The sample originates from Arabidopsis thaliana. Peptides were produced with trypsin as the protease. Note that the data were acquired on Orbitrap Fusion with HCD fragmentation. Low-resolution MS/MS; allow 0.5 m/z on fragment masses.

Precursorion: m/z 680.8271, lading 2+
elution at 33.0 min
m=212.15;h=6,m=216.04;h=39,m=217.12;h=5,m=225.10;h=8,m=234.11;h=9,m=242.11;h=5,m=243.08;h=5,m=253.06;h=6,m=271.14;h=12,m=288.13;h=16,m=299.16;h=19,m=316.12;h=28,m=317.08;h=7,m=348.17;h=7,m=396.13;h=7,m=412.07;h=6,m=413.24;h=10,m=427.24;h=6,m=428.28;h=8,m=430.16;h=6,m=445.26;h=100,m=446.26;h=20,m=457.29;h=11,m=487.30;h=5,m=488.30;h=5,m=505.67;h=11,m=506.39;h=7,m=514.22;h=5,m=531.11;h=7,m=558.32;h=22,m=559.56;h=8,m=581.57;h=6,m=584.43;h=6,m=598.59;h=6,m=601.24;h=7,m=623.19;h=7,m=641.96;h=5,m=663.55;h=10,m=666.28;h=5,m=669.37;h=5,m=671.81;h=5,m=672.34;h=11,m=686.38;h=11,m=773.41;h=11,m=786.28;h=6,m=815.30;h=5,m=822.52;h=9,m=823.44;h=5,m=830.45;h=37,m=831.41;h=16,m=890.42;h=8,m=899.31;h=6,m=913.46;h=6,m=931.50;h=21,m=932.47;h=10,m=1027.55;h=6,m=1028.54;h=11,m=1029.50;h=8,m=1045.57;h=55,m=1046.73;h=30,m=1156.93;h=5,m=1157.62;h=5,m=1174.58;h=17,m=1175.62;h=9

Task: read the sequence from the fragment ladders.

Precursor (2+) at m/z 680.8271: neutral mass 1359.640 Da.

Stepping through the y ions from the C-terminus, beginning from water plus a proton (19.018):
y2 234.11: +215.09 = possibly K/Q + S, or N + T (order not shown)
y3 348.17: +114.06 = N
y4 445.26: +97.09 = P
y5 558.32: +113.06 = L/I
y6 686.38: +128.06 = K/Q
y7 773.41: +87.03 = S
y8 830.45: +57.04 = G
y9 931.50: +101.05 = T
y10 1045.57: +114.07 = N
y11 1174.58: +129.01 = E
What is left from the last y ion to MH+: 186.07 = W

b ladder from the N-terminus, baseline proton = 1.007:
b2 316.12: +315.11 = possibly E + W (order not shown)
b3 430.16: +114.04 = N
b4 531.11: +100.95 = T

What the steps support is WENTGS(K/Q)LPN(215.09 Da); they leave the rest open. Any L could be I.

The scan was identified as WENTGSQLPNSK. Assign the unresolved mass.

215.09 = SK (calculated 215.127)
The whole peptide comes to 1359.642 Da, against 1359.640 measured.

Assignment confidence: 99%
Annotated peaks: {"234.11": "y2", "348.17": "y3", "445.26": "y4", "558.32": "y5", "686.38": "y6", "773.41": "y7", "830.45": "y8", "931.50": "y9", "1045.57": "y10", "1174.58": "y11", "316.12": "b2", "430.16": "b3", "531.11": "b4", "427.24": "y4-H2O", "428.28": "y4-NH3", "669.37": "y6-NH3", "913.46": "y9-H2O", "457.29": "y9-H2O++", "1027.55": "y10-H2O", "1028.54": "y10-NH3", "1157.62": "y11-NH3", "299.16": "b2-NH3", "413.24": "b3-NH3", "514.22": "b4-NH3", "786.28": "b7-NH3", "899.31": "b8-NH3", "288.13": "a2", "671.81": "parent-H2O++", "446.26": "y4 13C", "831.41": "y8 13C", "932.47": "y9 13C", "1029.50": "y10-NH3 13C", "1046.73": "y10 13C", "1175.62": "y11 13C"}